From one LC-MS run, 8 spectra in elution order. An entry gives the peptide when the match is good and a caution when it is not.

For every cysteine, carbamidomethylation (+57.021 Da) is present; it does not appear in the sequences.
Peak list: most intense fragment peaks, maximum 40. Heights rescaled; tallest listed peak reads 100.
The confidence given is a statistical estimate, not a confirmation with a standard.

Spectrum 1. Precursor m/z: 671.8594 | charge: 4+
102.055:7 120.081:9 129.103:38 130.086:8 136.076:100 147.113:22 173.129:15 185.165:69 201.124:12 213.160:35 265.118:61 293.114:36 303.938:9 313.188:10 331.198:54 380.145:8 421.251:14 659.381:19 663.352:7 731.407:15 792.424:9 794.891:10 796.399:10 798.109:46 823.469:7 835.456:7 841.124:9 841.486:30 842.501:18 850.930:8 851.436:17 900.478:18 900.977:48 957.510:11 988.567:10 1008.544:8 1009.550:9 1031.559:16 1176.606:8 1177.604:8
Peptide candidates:
#1 YESLTDPSKLDSGKELHINLIPSK 0.90
Calculated monoisotopic mass: 2683.4069 Da | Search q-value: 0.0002 | Order not shown by the fragments: T5-D6, P7-I21, P22-S23
Matched peaks: 136.076 (imm Y) | 265.118 (a2) | 331.198 (y3) | 798.109 (y22+++) | 129.103 (y1-H2O) | 293.114 (b2) | 147.113 (y1) | 659.381 (y18+++) | 173.129 (int. SL-CO) | 731.407 (y20+++) | 201.124 (int. SL) | 988.567 (y18++) | 313.188 (y3-H2O) | 841.124 (y23+++) | 130.086 (y1-NH3) | 380.145 (b3) | 823.469 (y15-H2O++) | 102.055 (imm E)

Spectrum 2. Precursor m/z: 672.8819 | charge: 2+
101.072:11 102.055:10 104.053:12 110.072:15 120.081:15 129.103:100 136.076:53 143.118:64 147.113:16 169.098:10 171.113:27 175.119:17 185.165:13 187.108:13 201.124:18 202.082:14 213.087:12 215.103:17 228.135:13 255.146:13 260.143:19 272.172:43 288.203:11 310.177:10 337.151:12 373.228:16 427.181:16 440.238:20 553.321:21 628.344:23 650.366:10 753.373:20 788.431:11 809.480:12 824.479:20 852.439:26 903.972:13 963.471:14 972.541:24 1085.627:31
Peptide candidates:
#1 MKLYSLSVLYK 0.99
Calculated monoisotopic mass: 1343.7523 Da | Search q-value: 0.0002 | Order not shown by the fragments: M1-K2, S5-L9
Matched peaks: 129.103 (y1-H2O) | 136.076 (imm Y) | 1085.627 (y9) | 972.541 (y8) | 260.143 (b2) | 147.113 (y1) | 373.228 (b3) | 104.053 (imm M) | 809.480 (y7) | 310.177 (y2)

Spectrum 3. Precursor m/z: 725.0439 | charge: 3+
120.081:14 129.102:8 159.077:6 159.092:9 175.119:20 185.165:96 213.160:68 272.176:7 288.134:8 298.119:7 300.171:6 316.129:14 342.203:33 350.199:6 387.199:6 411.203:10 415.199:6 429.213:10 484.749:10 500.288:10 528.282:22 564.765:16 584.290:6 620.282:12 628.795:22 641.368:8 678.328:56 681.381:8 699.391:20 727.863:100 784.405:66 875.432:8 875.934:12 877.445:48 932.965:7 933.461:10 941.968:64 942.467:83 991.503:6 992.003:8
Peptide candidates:
#1 DAFDTLFDHAPDKLNVVKK 0.60
Matched peaks: 120.081 (imm F) | 316.129 (b3-H2O) | 129.102 (y1-H2O) | 159.077 (a2)

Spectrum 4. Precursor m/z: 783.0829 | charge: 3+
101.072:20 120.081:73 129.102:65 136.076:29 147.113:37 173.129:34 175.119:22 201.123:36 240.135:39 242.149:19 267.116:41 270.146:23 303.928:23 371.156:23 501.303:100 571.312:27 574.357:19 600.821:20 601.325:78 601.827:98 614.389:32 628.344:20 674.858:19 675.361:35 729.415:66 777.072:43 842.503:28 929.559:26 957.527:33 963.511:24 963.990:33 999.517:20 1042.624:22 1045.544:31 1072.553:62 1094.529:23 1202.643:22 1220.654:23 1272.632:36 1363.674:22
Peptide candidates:
#1 EKDTSCLLQTELQQVEGLKK 0.90
Calculated monoisotopic mass: 2346.2101 Da | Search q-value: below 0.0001 | Order not shown by the fragments: E1-K2, D3-E11, L12-V15, E16-K19
Matched peaks: 129.102 (y1-H2O) | 777.072 (precursor-H2O+++) | 240.135 (b2-H2O) | 147.113 (y1) | 1045.544 (y18++) | 1042.624 (y9) | 628.344 (y11-NH3++) | 101.072 (imm Q) | 574.357 (y5)

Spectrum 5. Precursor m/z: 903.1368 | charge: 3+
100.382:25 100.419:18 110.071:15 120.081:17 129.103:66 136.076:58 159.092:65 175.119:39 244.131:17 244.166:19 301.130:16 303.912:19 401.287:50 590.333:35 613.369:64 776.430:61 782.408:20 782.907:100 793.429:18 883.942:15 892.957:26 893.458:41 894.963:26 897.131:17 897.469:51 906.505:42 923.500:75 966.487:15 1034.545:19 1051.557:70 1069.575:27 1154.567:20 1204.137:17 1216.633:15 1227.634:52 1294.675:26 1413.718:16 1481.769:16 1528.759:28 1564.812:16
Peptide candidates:
#1 RLYATTSLYSAWDKQFYPDLIR 0.99
Calculated monoisotopic mass: 2706.3806 Da | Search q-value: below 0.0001 | Order not shown by the fragments: R1-S7, S10-A11, P18-D19
Matched peaks: 923.500 (y7) | 1051.557 (y8) | 159.092 (imm W) | 613.369 (y5) | 776.430 (y6) | 136.076 (imm Y) | 1227.634 (b11) | 897.469 (precursor-NH3+++) | 401.287 (y3) | 906.505 (b8) | 893.458 (b15++ isotope) | 175.119 (y1) | 590.333 (y9++) | 1528.759 (b13) | 1069.575 (b9) | 892.957 (b15++) | 1294.675 (y10) | 1034.545 (y8-NH3) | 793.429 (b7) | 244.131 (int. DK) | 897.131 (precursor-H2O+++) | 120.081 (imm F) | 1413.718 (b12) | 966.487 (b16++) | 883.942 (b15-H2O++)

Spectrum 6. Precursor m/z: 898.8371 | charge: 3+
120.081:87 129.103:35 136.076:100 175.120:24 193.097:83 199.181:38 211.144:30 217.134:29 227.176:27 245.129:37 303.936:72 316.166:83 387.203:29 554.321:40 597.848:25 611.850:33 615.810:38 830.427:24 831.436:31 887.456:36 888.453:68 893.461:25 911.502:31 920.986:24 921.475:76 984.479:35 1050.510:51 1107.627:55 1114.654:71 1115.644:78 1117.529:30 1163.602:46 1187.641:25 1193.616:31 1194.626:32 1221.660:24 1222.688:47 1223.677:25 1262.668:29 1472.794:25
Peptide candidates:
#1 LLDFIKHNQLPLVIEFTEQTAPK 0.90
Calculated monoisotopic mass: 2693.4792 Da | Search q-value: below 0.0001 | Order not shown by the fragments: D3-L10, P11-L12, F16-K23
Matched peaks: 120.081 (imm F) | 921.475 (y8) | 1050.510 (y9) | 1222.688 (b10) | 1163.602 (y10) | 199.181 (a2) | 129.103 (y1-H2O) | 611.850 (b10++) | 1262.668 (y11) | 227.176 (b2) | 1472.794 (y13)

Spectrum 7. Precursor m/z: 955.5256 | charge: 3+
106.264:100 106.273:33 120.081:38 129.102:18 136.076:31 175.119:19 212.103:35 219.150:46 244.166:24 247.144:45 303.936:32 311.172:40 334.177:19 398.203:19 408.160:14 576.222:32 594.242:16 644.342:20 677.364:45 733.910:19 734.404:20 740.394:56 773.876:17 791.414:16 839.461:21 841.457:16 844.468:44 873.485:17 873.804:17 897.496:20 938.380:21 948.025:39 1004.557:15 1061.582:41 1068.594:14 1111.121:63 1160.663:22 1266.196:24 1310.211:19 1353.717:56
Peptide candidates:
#1 VFSPNVVNLTLVDLPGMTKVPVGDQPK 0.99
Calculated monoisotopic mass: 2863.5518 Da | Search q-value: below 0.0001 | Order not shown by the fragments: V1-F2, P4-N5, L11-V12, P15-M17, T18-K19, P21-Q25, P26-K27
Matched peaks: 1111.121 (y21++) | 1353.717 (y13) | 740.394 (y7) | 219.150 (a2) | 247.144 (b2) | 677.364 (y13++) | 844.468 (y24+++) | 1061.582 (y20++) | 311.172 (int. PNV) | 948.025 (y18++) | 120.081 (imm F) | 212.103 (int. PN) | 1266.196 (y24++) | 244.166 (y2) | 1160.663 (y22++) | 839.461 (y8) | 897.496 (y17++) | 644.342 (b6) | 398.203 (int. SPNV) | 733.910 (y14++) | 334.177 (b3) | 129.102 (y1-H2O) | 873.485 (y25+++) | 791.414 (y15++) | 1004.557 (y19++) | 1068.594 (y10)

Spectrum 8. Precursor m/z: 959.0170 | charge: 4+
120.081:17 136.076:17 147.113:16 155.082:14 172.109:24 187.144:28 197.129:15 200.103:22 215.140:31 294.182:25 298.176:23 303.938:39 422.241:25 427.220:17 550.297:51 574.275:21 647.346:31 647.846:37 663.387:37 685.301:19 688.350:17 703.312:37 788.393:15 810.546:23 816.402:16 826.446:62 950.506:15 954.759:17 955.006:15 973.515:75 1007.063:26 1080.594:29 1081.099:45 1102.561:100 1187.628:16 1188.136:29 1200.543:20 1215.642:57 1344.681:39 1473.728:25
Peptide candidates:
#1 QAPQTVHLPSGETLDVFDAAERYQQAGLPLIVLAGK 0.60
Matched peaks: 1081.099 (y20++ isotope) | 1080.594 (y20++) | 1007.063 (y19++) | 172.109 (a2) | 810.546 (y8) | 200.103 (b2) | 120.081 (imm F) | 136.076 (imm Y) | 954.759 (precursor-NH3++++) | 147.113 (y1) | 788.393 (b22+++) | 955.006 (precursor-NH3++++ isotope)

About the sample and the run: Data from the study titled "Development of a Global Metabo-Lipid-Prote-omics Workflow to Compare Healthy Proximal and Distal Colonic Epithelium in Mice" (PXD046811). This one is from Mus musculus. Recorded for this sample: genotype: wild type; health: healthy. Protease for the digest: trypsin. Precursors were fragmented using HCD; instrument: Q Exactive HF-X.